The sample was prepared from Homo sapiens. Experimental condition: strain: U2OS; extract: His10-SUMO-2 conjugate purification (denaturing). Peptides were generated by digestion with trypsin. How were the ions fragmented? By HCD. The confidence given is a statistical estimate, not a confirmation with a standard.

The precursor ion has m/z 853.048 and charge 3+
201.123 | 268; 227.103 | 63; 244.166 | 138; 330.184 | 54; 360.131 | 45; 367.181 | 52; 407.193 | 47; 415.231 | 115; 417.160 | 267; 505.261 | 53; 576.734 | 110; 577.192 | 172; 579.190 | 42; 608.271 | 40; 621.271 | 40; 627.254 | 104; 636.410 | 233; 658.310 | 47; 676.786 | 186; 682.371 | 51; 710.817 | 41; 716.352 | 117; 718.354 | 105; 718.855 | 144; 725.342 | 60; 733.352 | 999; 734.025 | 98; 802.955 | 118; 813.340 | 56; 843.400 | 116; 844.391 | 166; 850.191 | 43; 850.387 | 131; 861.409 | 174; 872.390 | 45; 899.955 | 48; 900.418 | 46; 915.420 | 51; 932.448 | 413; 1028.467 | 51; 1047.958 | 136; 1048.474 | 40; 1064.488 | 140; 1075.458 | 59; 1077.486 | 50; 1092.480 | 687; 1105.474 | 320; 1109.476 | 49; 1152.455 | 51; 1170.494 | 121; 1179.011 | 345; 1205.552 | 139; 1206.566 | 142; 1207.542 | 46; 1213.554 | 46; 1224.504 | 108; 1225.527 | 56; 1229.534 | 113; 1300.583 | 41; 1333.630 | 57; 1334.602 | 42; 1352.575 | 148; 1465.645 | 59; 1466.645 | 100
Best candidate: VTFN[+0.9840]GRDC[+57.0215]LC[+57.0215]QLC[+57.0215]AQPMSSSPK
Assignment confidence: 0.99
Mods: deamidation on N4, carbamidomethylation on C8, carbamidomethylation on C10 and carbamidomethylation on C13 | Calculated monoisotopic mass: 2556.1229 Da | Explained intensity: 65% | Backbone bonds with an ion: 13 of 21 | From protein: Actin-binding LIM protein 1 (ABLIM1, O14639) | Organism: Homo sapiens | Measured neutral mass: 2556.122 Da | Residues whose order the peaks leave open: G5-L9, P16-M17, P21-K22
Assigned peaks: b_2 (201.123), y_2 (244.166), b_3-H2O (330.184), internal C[+57.0215]AQ (360.131), y_7++ (367.181), y_5 (505.261), y_12-H2O++ (658.310), b_11++ (676.786), y_7 (733.352), b_13++ (813.340), y_8-H2O (843.400), y_8-NH3 (844.391), y_8 (861.409), y_9-NH3 (915.420), y_9 (932.448), y_18++ (1047.958), b_9 (1064.488), y_10-NH3 (1075.458), y_10 (1092.480), y_19++ (1105.474), y_20-NH3++ (1170.494), y_20++ (1179.011), y_11 (1205.552), b_10 (1224.504), y_21++ (1229.534), y_12 (1333.630), b_11 (1352.575), b_12 (1465.645), b_12 M+1 (1466.645)